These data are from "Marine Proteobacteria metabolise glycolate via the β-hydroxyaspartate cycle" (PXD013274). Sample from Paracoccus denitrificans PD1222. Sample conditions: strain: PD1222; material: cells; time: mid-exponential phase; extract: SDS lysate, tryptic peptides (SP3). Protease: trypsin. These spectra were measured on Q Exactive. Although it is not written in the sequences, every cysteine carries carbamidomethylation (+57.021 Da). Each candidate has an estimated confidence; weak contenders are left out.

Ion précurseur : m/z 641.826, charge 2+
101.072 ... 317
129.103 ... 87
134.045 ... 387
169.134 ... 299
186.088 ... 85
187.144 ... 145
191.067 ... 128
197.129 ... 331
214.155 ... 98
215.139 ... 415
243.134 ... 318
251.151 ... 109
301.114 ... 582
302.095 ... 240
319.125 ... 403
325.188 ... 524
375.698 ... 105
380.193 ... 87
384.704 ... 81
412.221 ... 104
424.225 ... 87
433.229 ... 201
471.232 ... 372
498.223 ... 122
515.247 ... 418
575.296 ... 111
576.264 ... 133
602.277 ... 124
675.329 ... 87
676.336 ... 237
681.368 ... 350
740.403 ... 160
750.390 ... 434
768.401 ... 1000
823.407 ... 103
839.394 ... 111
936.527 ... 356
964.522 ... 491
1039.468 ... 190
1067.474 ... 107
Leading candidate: QRGEPLSPVQGD, 0.99
Mods: none | Chemical formula: C53H87N17O20 | Source protein: Endolytic murein transglycosylase (mltG, A1B643) | Taxon: Paracoccus denitrificans | Precursor neutral mass: 1281.637 Da
Assignments:
101.07,a1
134.05,y1
169.13,int PV-CO
186.09,int QG
191.07,y2
197.13,int PV
301.11,y3-H2O
302.10,y3-NH3
319.13,y3
325.19,int PVQ
375.70,b7-H2O²⁺
384.70,b7²⁺
412.22,int SPVQ
424.23,b8-H2O²⁺
433.23,b8²⁺
471.23,b4
498.22,y5-NH3
515.25,y5
602.28,y6
681.37,b6
740.40,a7
750.39,b7-H2O
768.40,b7
936.53,a9
964.52,b9